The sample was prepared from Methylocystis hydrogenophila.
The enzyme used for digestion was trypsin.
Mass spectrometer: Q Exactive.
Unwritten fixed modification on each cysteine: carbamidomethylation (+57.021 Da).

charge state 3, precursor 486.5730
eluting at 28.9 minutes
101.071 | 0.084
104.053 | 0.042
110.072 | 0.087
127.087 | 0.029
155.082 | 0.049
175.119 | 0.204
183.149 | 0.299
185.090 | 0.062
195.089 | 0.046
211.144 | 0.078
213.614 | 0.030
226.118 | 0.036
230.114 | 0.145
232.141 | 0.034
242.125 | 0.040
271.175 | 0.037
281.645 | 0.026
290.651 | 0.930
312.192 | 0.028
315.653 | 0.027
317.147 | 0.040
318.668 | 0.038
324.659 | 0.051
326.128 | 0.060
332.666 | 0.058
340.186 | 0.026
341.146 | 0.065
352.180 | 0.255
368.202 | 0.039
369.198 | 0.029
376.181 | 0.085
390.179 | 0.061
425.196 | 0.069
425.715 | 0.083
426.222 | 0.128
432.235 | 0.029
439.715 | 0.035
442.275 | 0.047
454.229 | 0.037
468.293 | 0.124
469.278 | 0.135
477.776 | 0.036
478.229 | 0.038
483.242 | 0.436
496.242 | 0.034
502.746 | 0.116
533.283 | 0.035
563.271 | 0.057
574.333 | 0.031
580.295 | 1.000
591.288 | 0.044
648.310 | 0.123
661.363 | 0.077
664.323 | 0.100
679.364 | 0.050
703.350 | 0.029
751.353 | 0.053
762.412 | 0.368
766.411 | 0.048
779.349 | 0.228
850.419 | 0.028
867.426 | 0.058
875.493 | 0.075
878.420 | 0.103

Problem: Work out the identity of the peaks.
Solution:
ion	m/z
y1	175.119
y2	232.141
y3	369.198
y4	426.222
y4^2	213.614
y5	483.242
y5^2	242.125
y6	580.295
y6^2	290.651
y7	679.364
y7^2	340.186
y9	867.426
y10^2	502.746
b3	341.146
b4	454.229
b5	591.288
b6	648.310
b6^2	324.659
b7	779.349
b7^2	390.179
b8	878.420
b8^2	439.715
y6-NH3	563.271
b6-H2O^2	315.653
a2	185.090
a7	751.353
a8	850.419
int. PG-CO	127.087
int. PG	155.082
int. HG	195.089
int. PQ	226.118
int. HGM	326.128
int. HGMV	425.196
int. PQIHG	533.283
int. PQIHGM	664.323
imm. Q	101.071
imm. M	104.053
imm. H	110.072

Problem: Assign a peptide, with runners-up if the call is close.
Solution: DPQIHGMVPGGHGR
Estimated probability: 99%

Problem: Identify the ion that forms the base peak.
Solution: The m/z 580.295 peak is y6, meaning the last 6 residues (PGGHGR), charge 1+.

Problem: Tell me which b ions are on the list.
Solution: b3, b4, b5, b6, b7 and b8.

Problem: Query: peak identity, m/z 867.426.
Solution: At m/z 867.426: y9, corresponding to the last 9 residues (GMVPGGHGR), charge 1+.